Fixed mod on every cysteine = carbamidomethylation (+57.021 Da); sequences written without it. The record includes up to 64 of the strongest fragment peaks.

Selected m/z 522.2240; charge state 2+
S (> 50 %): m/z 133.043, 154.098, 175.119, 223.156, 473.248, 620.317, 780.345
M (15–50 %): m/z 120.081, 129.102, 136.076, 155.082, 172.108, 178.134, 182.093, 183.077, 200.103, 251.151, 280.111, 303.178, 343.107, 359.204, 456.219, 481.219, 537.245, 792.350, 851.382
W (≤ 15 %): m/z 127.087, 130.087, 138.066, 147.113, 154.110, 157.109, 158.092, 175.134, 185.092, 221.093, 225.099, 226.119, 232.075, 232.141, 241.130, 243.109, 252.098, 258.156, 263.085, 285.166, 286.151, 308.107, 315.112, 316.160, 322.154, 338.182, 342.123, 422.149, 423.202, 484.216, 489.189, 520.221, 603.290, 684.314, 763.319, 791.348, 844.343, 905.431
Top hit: QACFNTM[Oxidation]R
Match probability: 0.99
Chemical formula: C41H66N14O14S2
Calculated monoisotopic mass: 1042.4324 Da
Bond coverage: 6 of 7
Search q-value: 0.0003
Measured neutral mass: 1042.433 Da
Fragment ions: 120.081: F immonium, 133.043: C(cam) immonium, 157.109: y1-H2O, 158.092: y1-NH3, 172.108: a2, 175.119: y1, 182.093: b2-H2O, 183.077: b2-NH3, 200.103: b2, 258.156: y2-CH4SO, 322.154: y2, 342.123: b3-H2O, 343.107: b3-NH3, 359.204: y3-CH4SO, 422.149: int. CFN, 423.202: y3, 473.248: y4-CH4SO, 489.189: b4-H2O, 520.221: y4-NH3, 537.245: y4, 620.317: y5-CH4SO, 684.314: y5, 780.345: y6-CH4SO, 844.343: y6, 851.382: y7-CH4SO

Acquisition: The origin of the sample is Treponema denticola ATCC 35405. Recorded for this sample: strain: ATCC 35405. Proteins were subjected to digestion with trypsin. The mass spectrometer used was Q Exactive, with HCD as the fragmentation method.